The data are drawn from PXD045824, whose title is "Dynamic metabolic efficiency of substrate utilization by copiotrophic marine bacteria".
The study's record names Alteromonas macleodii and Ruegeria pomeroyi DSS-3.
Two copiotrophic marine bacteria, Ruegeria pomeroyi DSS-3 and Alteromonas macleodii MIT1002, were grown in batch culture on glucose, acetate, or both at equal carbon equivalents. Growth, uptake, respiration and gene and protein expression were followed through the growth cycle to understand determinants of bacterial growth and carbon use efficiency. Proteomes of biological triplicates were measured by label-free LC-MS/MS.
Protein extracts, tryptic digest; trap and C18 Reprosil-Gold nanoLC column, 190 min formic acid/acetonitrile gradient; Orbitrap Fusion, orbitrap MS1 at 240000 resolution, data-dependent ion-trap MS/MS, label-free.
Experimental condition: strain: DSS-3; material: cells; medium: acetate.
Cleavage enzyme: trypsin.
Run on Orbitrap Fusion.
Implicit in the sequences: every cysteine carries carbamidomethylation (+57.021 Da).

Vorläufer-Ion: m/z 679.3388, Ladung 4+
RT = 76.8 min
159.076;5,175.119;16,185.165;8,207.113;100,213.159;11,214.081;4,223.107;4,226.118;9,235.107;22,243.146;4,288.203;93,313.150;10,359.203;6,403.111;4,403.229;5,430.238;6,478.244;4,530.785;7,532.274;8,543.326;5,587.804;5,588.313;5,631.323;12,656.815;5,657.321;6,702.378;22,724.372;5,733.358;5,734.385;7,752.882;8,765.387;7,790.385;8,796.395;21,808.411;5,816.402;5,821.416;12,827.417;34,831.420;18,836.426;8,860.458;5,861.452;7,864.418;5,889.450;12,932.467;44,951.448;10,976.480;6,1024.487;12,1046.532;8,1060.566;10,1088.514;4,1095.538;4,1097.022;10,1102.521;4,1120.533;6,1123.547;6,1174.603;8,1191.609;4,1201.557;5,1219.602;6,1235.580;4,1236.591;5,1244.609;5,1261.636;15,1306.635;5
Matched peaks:
* 175.119 = y_1
* 288.203 = y_2
* 403.229 = y_3
* 532.274 = y_4
* 702.378 = y_6
* 831.420 = y_7
* 932.467 = y_8
* 1060.566 = y_9
* 530.785 = y_9^2+
* 1174.603 = y_10
* 587.804 = y_10^2+
* 1261.636 = y_11
* 631.323 = y_11^2+
* 724.372 = y_13^2+
* 752.882 = y_14^2+
* 796.395 = y_15^2+
* 808.411 = y_23^3+
* 827.417 = y_24^3+
* 235.107 = b_2
* 1024.487 = b_10
* 1123.547 = b_11
* 1244.609 = y_11-NH3
* 207.113 = a_2
* 159.076 = int. GT
* 243.146 = int. NK
* 313.150 = int. GPTG
Likeliest peptide: AYGTYRGPTGVSGSVSNKTEGLEDLR
Probability correct: 0.99
Other candidates: none
Mods: none
Mass error: -1.7 ppm
Explained intensity: 68%
Bonds covered: 16 of 25
Source protein: Methylmalonyl-CoA mutase (SPO0368, Q5LXF8)
Protein positions: 494-519
Measured neutral mass: 2713.326 Da
Residues the ladder does not order: A1-Y2, T4-G10, S14-V15, G21-L22